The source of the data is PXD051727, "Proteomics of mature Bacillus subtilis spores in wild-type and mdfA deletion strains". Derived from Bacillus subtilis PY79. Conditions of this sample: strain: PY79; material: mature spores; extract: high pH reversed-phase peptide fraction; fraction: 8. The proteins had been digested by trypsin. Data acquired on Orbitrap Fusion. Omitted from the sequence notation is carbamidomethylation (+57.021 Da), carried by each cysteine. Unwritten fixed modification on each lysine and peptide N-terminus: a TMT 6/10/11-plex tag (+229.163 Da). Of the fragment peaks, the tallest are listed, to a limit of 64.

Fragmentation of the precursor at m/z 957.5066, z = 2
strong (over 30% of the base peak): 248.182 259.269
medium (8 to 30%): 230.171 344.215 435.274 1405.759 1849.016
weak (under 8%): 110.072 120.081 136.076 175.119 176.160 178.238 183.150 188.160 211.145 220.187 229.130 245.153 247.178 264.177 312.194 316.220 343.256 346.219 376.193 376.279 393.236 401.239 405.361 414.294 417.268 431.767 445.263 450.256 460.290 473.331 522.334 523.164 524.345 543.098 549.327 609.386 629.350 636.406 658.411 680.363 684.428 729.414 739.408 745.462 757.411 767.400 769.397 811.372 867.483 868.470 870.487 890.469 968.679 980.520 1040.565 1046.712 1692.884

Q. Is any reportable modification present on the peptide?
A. Yes. The peptide carries the following: oxidation on M8.

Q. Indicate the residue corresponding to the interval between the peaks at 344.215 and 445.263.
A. The gap equals 101.048 and corresponds to threonine (T), which has a residue mass of 101.048.

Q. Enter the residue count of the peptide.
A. 14 residues long.

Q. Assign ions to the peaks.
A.
mz,ion
120.081,immonium F
175.119,y1+
230.171,tag ion
316.220,a1+
344.215,b1+
417.268,a2+
435.274,y3+
445.263,b2+
629.350,b4+
729.414,a5+
757.411,b5+
870.487,b6+
980.520,y8-CH4SO+
1040.565,b8-CH4SO+
1405.759,y12-CH4SO+

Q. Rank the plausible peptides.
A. NTPSQLSM(+15.99)LFDFLR - 99%

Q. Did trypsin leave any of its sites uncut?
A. None.

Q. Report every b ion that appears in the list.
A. b1, b2, b4, b5 and b6.

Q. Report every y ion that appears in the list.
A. y1 and y3.

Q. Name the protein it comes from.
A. Putative ADP-ribose pyrophosphatase YjhB (yjhB, C0SPC3), residues 186 to 199.